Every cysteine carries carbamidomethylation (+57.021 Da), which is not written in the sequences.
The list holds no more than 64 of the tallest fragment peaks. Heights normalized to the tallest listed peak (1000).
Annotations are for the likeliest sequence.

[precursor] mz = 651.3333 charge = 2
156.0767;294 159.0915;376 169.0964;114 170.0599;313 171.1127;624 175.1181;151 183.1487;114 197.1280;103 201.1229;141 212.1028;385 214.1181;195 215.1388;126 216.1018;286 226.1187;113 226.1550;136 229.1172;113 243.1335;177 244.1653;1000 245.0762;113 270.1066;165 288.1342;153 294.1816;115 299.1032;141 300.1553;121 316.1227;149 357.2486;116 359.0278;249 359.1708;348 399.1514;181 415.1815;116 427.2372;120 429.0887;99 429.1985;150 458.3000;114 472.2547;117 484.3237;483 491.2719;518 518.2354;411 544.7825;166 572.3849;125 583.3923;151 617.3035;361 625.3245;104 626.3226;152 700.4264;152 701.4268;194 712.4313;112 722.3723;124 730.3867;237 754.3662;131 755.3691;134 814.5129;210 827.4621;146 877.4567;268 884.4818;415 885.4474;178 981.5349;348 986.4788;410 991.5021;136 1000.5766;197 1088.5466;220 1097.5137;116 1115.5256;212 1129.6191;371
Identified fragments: 156.0767 -> y(1) | 214.1181 -> b(2) | 518.2354 -> y(5) | 544.7825 -> y(10)++ | 617.3035 -> y(6) | 730.3867 -> y(7) | 877.4567 -> y(8) | 991.5021 -> y(9) | 1088.5466 -> y(10)
Matches:
* VNPNFIVGFSAH	99%
Mods: none | Formula: C61H88N16O16 | Calculated monoisotopic mass: 1300.6564 Da | Precursor error: -3.4 ppm | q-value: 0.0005 | Specificity: one end was not made by the enzyme | Order not shown by the fragments: V1-N2, G8-A11

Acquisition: Sampled organism(s): Aquifex aeolicus. The sample: strain: VF5; material: cells; medium: SME mineral medium with thiosulfate under H2/CO2; time: late exponential phase; extract: total protein extract (5% SDS), S-Trap digestion. Protein cleavage by trypsin. Fragmentation was carried out by HCD, with Q Exactive as the instrument.